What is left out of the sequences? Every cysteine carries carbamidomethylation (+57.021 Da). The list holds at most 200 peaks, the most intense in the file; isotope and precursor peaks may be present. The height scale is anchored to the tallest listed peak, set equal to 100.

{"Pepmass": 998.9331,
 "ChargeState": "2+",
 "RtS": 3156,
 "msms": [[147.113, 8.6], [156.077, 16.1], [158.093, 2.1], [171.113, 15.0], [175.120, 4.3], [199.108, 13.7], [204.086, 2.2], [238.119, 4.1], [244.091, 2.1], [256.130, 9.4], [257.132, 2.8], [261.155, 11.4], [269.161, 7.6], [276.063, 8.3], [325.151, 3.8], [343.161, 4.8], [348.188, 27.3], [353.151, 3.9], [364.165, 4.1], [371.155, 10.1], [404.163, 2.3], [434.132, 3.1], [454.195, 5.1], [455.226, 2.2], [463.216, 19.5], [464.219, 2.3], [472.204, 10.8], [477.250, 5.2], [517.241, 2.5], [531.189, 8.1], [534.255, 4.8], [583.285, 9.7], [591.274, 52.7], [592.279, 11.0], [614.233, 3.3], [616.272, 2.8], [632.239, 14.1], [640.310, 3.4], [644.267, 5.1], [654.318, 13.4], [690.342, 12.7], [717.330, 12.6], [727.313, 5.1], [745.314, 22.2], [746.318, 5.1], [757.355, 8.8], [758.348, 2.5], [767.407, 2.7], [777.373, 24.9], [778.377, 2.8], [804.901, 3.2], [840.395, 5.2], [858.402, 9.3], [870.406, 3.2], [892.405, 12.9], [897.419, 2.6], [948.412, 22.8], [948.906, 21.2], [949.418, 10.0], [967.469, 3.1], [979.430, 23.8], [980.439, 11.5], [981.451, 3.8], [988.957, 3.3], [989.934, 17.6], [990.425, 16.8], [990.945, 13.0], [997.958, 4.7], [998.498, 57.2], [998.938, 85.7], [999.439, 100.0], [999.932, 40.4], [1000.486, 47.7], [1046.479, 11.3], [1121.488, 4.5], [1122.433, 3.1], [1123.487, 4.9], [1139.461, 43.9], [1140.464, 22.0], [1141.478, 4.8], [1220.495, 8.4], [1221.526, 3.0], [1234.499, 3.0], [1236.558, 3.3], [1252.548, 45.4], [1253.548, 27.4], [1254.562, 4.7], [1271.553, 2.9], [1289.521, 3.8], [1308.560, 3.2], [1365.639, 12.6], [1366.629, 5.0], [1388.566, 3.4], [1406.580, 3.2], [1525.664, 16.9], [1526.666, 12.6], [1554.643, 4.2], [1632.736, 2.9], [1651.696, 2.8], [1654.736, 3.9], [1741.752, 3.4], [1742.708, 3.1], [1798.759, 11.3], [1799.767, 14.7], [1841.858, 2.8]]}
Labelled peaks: {"147.113": "y1", "171.113": "a2", "199.108": "b2", "238.119": "b3-H2O", "244.091": "int GAD", "256.130": "b3", "257.132": "b3 M+1", "261.155": "y2", "325.151": "b4-H2O", "343.161": "b4", "348.188": "y3", "371.155": "int PGSE", "434.132": "int GSEC", "454.195": "b5-H2O", "463.216": "y4", "464.219": "y4 M+1", "472.204": "b5", "531.189": "int PGSEC", "534.255": "y5", "591.274": "y6", "592.279": "y6 M+1", "632.239": "b6", "644.267": "int PGSECI", "690.342": "y7", "727.313": "b7-H2O", "745.314": "b7", "746.318": "b7 M+1", "777.373": "y8", "778.377": "y8 M+1", "840.395": "b8-H2O", "858.402": "b8", "892.405": "y9", "948.412": "y18²⁺", "948.906": "y18²⁺ M+1", "979.430": "y10", "980.439": "y10 M+1", "981.451": "y10 M+2", "989.934": "parent-H2O²⁺", "998.938": "parent²⁺", "999.439": "parent²⁺ M+1", "999.932": "parent²⁺ M+2", "1122.433": "y11-NH3", "1139.461": "y11", "1140.464": "y11 M+1", "1220.495": "b11", "1252.548": "y12", "1253.548": "y12 M+1", "1254.562": "y12 M+2", "1289.521": "b12-H2O", "1365.639": "y13", "1406.580": "b13", "1525.664": "y14", "1526.666": "y14 M+1", "1741.752": "y16", "1798.759": "y17", "1799.767": "y17 M+1"}
Leading candidate: TPGSECILCSDSVGADSNK, confident
Formula: C78H129N23O34S2
Calculated mass: 1995.8514 Da
Intensity explained: 72%
Bond coverage: 18 of 18
From protein: VSP (GL50803_00113357, A0A644F7F2)
Measured neutral mass: 1995.852 Da

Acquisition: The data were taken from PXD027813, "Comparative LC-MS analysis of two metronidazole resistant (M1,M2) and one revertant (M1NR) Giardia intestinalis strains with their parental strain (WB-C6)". The sample comes from Giardia lamblia ATCC 50803. Sample details: material: trophozoite cells; medium: TYI-S-33; strain: WB-C6; genotype: parental, metronidazole sensitive. Protein digestion was performed with trypsin. Setup: Q Exactive Plus, HCD.